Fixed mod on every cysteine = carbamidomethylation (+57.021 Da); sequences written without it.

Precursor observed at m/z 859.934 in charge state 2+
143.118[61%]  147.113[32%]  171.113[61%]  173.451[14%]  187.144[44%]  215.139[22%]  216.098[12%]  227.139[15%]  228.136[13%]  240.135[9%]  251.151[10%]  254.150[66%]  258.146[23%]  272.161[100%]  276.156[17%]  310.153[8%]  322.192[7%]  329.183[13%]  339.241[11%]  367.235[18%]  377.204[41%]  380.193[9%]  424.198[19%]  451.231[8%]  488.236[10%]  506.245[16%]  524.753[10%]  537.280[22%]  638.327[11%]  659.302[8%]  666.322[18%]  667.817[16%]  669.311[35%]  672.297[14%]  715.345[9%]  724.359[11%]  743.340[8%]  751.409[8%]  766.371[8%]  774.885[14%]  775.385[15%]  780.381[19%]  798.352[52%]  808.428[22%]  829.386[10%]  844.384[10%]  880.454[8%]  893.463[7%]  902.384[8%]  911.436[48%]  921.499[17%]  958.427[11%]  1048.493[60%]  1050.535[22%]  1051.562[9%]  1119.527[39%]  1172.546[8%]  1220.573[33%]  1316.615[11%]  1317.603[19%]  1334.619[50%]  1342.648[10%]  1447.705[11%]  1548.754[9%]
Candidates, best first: {"GITINTAHIEYETEK": "99%"}
Mods: none | Intensity explained: 80% | Bond coverage: 13 of 14 | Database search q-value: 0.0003 | From protein: Elongation factor Tu (tuf, Q8R603) | Protein's organism: Fusobacterium nucleatum | Measured neutral mass: 1717.853 Da | Residues the ladder does not order: G1-I2
Identified fragments:
mz,ion
272.161,b3+
254.150,b3-H2O+
143.118,a2+
171.113,b2+
1048.493,y8+
798.352,y6+
1334.619,y11+
911.436,y7+
187.144,int. IT-CO
377.204,y3+
1119.527,y9+
669.311,y5+
1220.573,y10+
147.113,y1+
258.146,y2-H2O+
215.139,int. IT
808.428,b8+
1317.603,y11-NH3+
367.235,b4-H2O+
276.156,y2+
921.499,b9+
667.817,y11++
506.245,y4+
775.385,y13++ M+1
774.885,y13++
329.183,int. TIN
228.136,int. IN
216.098,int. NT
724.359,y12++
1447.705,y12+
1316.615,y11-H2O+
524.753,y8++
251.151,int. HI
1342.648,b12+
488.236,y4-H2O+
380.193,int. HIE
1548.754,y13+
715.345,y12-H2O++
310.153,int. TAH
659.302,y11-NH3++
451.231,int. AHIE
766.371,y13-NH3++

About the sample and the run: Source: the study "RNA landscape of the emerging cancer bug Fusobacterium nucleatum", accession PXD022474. The sample analysed here came from Fusobacterium nucleatum subsp. nucleatum ATCC 23726. Conditions of this sample: strain: ATCC 23726. The sample was digested using trypsin. Spectra were recorded on Orbitrap Fusion using HCD fragmentation.